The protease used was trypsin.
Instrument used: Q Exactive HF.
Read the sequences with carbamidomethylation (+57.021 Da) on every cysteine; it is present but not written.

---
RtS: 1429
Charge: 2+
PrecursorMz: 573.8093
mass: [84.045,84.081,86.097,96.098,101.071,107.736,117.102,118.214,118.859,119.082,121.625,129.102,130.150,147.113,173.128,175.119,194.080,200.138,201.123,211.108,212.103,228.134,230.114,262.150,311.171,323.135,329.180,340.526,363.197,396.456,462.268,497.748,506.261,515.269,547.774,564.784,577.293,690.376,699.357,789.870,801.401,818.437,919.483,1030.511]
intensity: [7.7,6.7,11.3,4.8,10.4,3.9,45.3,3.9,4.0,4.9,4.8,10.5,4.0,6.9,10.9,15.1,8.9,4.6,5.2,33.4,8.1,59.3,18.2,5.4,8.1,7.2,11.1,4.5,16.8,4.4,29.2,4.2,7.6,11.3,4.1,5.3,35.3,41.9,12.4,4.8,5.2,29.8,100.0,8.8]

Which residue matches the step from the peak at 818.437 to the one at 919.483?
Difference 101.046, in line with threonine (T) (residue mass 101.048).

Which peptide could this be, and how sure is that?
VQTQIDVTSR - 99%

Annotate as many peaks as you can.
{"84.045": "immonium Q-NH3", "86.097": "immonium L/I", "101.071": "immonium Q", "173.128": "int. VT-CO", "175.119": "y_1", "200.138": "a_2", "201.123": "int. VT", "211.108": "b_2-NH3", "212.103": "int. QT-H2O", "228.134": "b_2", "230.114": "int. QT", "262.150": "y_2", "311.171": "b_3-H2O", "329.180": "b_3", "363.197": "y_3", "462.268": "y_4", "515.269": "y_9-H2O++", "577.293": "y_5", "690.376": "y_6", "801.401": "y_7-NH3", "818.437": "y_7", "919.483": "y_8", "1030.511": "y_9-NH3"}